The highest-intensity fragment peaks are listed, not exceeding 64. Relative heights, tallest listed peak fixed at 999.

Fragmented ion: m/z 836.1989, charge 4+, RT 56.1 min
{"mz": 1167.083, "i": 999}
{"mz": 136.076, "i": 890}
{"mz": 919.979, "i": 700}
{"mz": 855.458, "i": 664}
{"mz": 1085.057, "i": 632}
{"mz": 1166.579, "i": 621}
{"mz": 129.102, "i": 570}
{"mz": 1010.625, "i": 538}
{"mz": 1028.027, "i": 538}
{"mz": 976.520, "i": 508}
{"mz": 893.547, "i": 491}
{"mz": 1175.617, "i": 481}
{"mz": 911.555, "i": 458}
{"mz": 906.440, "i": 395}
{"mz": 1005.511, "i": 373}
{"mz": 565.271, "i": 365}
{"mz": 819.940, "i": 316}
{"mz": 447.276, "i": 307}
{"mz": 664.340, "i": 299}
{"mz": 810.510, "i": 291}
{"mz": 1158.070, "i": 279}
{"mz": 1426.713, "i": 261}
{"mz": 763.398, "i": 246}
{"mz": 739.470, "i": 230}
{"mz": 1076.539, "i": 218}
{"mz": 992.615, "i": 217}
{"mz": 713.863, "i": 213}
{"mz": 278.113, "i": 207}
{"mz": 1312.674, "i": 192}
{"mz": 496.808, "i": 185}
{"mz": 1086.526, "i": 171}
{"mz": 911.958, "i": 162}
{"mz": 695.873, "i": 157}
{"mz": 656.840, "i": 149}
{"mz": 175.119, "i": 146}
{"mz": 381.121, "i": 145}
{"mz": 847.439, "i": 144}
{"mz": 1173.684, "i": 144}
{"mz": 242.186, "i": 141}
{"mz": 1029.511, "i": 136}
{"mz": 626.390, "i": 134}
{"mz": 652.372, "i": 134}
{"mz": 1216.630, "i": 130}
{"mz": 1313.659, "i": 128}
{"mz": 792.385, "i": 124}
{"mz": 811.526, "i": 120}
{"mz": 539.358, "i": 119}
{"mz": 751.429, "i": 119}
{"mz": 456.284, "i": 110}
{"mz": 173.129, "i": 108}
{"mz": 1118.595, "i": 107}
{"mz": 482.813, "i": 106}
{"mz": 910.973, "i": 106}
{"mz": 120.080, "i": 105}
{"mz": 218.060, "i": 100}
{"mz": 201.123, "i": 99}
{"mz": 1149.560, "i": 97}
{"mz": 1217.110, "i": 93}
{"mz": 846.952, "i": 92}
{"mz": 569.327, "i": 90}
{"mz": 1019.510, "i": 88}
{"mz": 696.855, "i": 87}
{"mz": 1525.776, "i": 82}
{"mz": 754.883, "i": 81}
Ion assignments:
m/z 175.119: y1 +R
m/z 565.271: y4 +NFE
m/z 664.340: y5 +V
m/z 906.440: y7 +NQ
m/z 1005.511: y8 +V
m/z 1118.595: y9 +L
m/z 1175.617: y10 +G
m/z 1312.674: y11 +H
m/z 656.840: y11^2
m/z 1426.713: y12 +N
m/z 713.863: y12^2
m/z 1525.776: y13 +V
m/z 763.398: y13^2
m/z 819.940: y14^2 +L
m/z 855.458: y15^2 +A
m/z 919.979: y16^2 +E
m/z 976.520: y17^2 +L
m/z 1028.027: y18^2 +C
m/z 1085.057: y19^2 +N
m/z 1166.579: y20^2 +Y
m/z 242.186: b2 +KL
m/z 539.358: b5 +PSI
m/z 626.390: b6 +S
m/z 739.470: b7 +L
m/z 810.510: b8 +A
m/z 911.555: b9 +T
m/z 456.284: b9^2
m/z 1010.625: b10 +V
m/z 1173.684: b11 +Y
m/z 695.873: b13^2 +NC
m/z 754.883: y13-NH3^2
m/z 846.952: y15-NH3^2
m/z 910.973: y16-H2O^2
m/z 1019.510: y18-NH3^2
m/z 1076.539: y19-NH3^2
m/z 1158.070: y20-NH3^2
m/z 893.547: b9-H2O
m/z 447.276: b9-H2O^2
m/z 992.615: b10-H2O
m/z 496.808: b10-H2O^2
m/z 173.129: int SI-CO
m/z 201.123: int SI
m/z 218.060: int NC
m/z 278.113: int YN
m/z 381.121: int YNC
m/z 569.327: int PSISLA
m/z 120.080: immonium F
m/z 136.076: immonium Y
m/z 1167.083: y20^2 isotope
Possible identities:
1. KLPSISLATVYNCLEALVNHGLVNQVNFER (99%)
Modified residues: none | Elemental formula: C149H241N41O44S | Calculated monoisotopic mass: 3340.7602 Da | Precursor mass error: +1.9 ppm | Matched intensity: 86% | Bonds covered: 23 of 29 | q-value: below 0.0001 | Species: Akkermansia muciniphila | Measured neutral mass: 3340.766 Da

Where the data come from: The sample was sourced from Akkermansia muciniphila ATCC BAA-835. Experimental condition: strain: MucT (ATCC BAA-835); material: cells; medium: basal medium; treatment: vehicle control; time: 12 h. For digestion, trypsin was used. Setup: Orbitrap Exploris 480, HCD.